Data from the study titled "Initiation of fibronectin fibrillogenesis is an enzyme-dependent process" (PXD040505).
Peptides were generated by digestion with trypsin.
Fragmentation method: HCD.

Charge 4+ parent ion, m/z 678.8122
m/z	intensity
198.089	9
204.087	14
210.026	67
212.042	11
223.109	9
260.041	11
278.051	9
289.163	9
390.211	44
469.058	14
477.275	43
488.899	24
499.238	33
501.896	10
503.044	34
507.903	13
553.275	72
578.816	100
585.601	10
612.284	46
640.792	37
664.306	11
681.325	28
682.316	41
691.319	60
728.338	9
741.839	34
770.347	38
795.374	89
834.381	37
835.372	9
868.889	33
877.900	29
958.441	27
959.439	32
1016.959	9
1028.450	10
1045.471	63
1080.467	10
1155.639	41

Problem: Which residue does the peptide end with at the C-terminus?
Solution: Residue: arginine (R).

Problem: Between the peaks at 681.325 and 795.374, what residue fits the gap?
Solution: The separation is 114.049, consistent with asparagine (N) at residue mass 114.043.

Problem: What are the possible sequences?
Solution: C[Carbamidomethyl]RRPGGEPSPEGTTGQSYNQYSQR [0.99]

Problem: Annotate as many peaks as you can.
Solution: y3 at 390.211 | b9^2+ at 499.238 | y4 at 553.275 | b17^3+ at 585.601 | b11^2+ at 612.284 | b12^2+ at 640.792 | y5-17 at 664.306 | y5 at 681.325 | b13-18^2+ at 682.316 | b13^2+ at 691.319 | b14^2+ at 741.839 | b15^2+ at 770.347 | y6 at 795.374 | b16^2+ at 834.381 | b17-18^2+ at 868.889 | b17^2+ at 877.900 | y7 at 958.441 | b18^2+ at 959.439 | y8-17 at 1028.450 | y8 at 1045.471 | b20^2+ at 1080.467

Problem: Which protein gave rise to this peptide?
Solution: Fibronectin (FN1, P02751), residues 2424 to 2447.

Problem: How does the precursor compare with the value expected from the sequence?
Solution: Expected m/z 678.8099; deviation +3.3 ppm.